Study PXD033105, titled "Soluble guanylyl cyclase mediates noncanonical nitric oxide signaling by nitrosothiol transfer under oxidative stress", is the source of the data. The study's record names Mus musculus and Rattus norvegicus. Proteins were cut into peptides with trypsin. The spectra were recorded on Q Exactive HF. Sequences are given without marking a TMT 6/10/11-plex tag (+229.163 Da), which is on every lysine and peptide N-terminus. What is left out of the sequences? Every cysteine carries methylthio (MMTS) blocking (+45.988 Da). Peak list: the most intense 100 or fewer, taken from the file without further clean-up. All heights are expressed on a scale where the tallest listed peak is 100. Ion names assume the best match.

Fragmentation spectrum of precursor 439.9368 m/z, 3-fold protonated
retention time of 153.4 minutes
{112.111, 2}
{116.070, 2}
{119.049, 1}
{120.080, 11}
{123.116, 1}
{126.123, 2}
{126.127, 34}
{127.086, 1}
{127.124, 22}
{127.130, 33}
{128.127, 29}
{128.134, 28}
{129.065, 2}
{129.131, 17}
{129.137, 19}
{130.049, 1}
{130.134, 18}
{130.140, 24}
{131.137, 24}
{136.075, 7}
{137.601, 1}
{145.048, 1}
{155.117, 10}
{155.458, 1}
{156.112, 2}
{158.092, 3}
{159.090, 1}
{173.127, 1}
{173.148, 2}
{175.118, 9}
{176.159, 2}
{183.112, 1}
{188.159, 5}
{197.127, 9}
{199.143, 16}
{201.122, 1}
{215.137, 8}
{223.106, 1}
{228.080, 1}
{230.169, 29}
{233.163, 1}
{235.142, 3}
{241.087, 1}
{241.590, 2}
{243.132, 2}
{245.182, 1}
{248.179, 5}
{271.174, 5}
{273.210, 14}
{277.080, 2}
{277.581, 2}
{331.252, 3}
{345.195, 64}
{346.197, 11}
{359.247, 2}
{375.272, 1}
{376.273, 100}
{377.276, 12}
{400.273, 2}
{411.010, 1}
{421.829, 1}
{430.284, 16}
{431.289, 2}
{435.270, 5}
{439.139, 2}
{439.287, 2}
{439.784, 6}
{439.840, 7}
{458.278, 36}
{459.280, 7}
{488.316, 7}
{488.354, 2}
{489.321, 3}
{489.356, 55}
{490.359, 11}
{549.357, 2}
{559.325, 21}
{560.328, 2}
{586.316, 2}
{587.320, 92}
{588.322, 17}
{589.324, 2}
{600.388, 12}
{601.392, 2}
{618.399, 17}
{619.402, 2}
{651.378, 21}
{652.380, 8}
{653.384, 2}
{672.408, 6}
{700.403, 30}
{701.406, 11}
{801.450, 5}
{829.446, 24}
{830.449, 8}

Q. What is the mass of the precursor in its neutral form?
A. Mass (neutral) 1316.789 Da, computed as (m/z − 1.00728) × 3.

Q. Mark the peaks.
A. 376.273: y1 +K, 489.356: y2 +I, 245.182: y2 2+, 618.399: y3 +E, 345.195: b1 +D, 458.278: b2 +L, 587.320: b3 +E, 700.403: b4 +L, 829.446: b5 +E, 359.247: y1-NH3, 600.388: y3-H2O, 430.284: a2, 559.325: a3, 672.408: a4, 801.450: a5, 215.137: internal-LE-CO, 243.132: internal-LE, 230.169: tag ion, 126.123: reporter ion, 126.127: reporter ion, 127.124: reporter ion, 127.130: reporter ion, 128.127: reporter ion, 128.134: reporter ion, 129.131: reporter ion, 129.137: reporter ion, 130.134: reporter ion, 130.140: reporter ion, 131.137: reporter ion, 346.197: b1 isotope, 377.276: y1 isotope, 431.289: a2 isotope, 459.280: b2 isotope, 490.359: y2 isotope, 560.328: a3 isotope, 588.322: b3 isotope, 589.324: b3 2nd isotope, 601.392: y3-H2O isotope, 619.402: y3 isotope, 701.406: b4 isotope, 830.449: b5 isotope

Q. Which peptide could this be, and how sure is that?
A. DLELEIK (0.99)

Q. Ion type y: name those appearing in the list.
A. y1, y2 and y3.